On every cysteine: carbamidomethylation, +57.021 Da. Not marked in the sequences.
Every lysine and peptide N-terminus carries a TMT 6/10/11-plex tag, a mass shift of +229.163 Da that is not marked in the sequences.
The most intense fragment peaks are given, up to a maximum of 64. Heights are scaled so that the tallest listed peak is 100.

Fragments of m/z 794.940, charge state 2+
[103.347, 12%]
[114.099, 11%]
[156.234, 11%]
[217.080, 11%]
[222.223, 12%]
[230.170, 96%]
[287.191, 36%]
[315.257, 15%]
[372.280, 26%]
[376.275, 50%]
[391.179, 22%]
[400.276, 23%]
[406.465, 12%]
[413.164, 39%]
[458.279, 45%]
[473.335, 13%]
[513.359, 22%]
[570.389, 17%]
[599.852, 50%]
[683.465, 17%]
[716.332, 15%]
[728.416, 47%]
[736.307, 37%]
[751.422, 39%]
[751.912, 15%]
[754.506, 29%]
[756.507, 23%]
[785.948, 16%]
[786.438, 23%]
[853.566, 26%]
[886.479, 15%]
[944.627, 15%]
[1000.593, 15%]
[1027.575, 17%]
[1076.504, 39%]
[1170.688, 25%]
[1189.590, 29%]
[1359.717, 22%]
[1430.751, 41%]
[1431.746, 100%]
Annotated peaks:
y4: 391.179
y7 +PPE[Cation:Na]: 736.307
y11: 1076.504
y12 +L: 1189.590
b1 +G: 287.191
b2 +L: 400.276
b3 +L: 513.359
b4 +G: 570.389
b5 +L: 683.465
b6 +A: 754.506
b7 +V: 853.566
a2: 372.280
p-18^2: 785.948
p-17^2: 786.438
tag ion: 230.170
Sequence: GLLGLAVPPEPSTS with a sodium ion in place of a proton (+21.982 Da); the site is not settled - strong
Neutral mass: 1587.865 Da

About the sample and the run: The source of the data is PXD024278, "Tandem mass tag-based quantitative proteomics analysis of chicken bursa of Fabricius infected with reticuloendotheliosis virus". Source organism: Gallus gallus. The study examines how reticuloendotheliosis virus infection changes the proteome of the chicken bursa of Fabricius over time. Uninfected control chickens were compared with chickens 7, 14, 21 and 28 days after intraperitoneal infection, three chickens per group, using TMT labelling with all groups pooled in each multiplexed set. Sample details: strain: specific-pathogen-free chicken; material: bursa of Fabricius; fraction: 5. Protein cleavage by trypsin. Mass spectrometer: Q Exactive Plus. Fragmentation method: HCD.